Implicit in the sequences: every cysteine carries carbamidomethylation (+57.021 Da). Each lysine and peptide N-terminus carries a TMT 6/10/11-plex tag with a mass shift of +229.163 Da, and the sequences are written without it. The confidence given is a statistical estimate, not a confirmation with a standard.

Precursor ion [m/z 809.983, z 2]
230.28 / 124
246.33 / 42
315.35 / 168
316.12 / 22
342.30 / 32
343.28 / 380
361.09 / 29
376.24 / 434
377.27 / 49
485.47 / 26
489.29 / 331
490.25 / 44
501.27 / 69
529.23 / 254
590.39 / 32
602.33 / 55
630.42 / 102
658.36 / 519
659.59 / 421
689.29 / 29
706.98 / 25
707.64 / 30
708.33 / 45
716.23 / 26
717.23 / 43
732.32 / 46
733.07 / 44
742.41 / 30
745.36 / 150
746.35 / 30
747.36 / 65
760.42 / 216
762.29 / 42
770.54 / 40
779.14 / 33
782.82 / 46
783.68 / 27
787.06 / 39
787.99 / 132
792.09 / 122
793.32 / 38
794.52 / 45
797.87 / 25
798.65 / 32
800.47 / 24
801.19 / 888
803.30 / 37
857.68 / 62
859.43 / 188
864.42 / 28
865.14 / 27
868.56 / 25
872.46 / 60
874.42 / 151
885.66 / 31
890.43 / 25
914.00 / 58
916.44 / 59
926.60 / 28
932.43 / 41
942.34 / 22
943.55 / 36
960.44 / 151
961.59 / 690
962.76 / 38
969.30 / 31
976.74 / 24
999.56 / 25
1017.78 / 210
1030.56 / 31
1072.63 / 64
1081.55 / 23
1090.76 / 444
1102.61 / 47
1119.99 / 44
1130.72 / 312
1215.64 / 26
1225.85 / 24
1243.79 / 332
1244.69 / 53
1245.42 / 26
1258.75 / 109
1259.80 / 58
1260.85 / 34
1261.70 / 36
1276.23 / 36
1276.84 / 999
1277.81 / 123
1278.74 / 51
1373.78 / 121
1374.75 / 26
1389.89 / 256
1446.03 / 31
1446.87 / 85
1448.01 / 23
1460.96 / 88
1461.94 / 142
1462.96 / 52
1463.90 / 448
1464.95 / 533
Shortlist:
1. IWESNTGLLK, probability 0.99
Modifications: only the fixed ones | Chemical formula: C69[13C]8H125N15[15N]2O20 | Intensity explained: 61% | Cleavages seen: 9 of 9 | Source protein: U3 small nucleolar RNA-associated protein 5 (PAPYR_4432, A0ABQ8UPP3) | Taxon: Paratrimastix pyriformis | Precursor neutral mass: 1617.951 Da | Residues the ladder does not order: none
Fragment assignments: {"315.35": "a1", "343.28": "b1", "376.24": "y1", "377.27": "y1+i", "489.29": "y2", "490.25": "y2+i", "501.27": "a2", "529.23": "b2", "602.33": "y3", "630.42": "a3", "658.36": "b3", "742.41": "y5-H2O", "745.36": "b4", "746.35": "b4+i", "760.42": "y5", "801.19": "precursor-H2O²⁺", "859.43": "b5", "874.42": "y6", "960.44": "b6", "961.59": "y7", "962.76": "y7+i", "999.56": "b7-H2O", "1072.63": "y8-H2O", "1090.76": "y8", "1130.72": "b8", "1243.79": "b9", "1244.69": "b9+i", "1258.75": "y9-H2O", "1276.84": "y9", "1277.81": "y9+i"}

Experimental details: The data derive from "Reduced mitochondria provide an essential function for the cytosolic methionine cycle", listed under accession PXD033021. The sample was taken from Paratrimastix pyriformis. Conditions of this sample: material: cells; tmt channels: differential centrifugation subcellular fractions (LOPIT). Peptides were generated by digestion with trypsin. Spectra from Orbitrap Fusion, fragmentation method CID. Expect fragment mass errors of up to 0.5 m/z.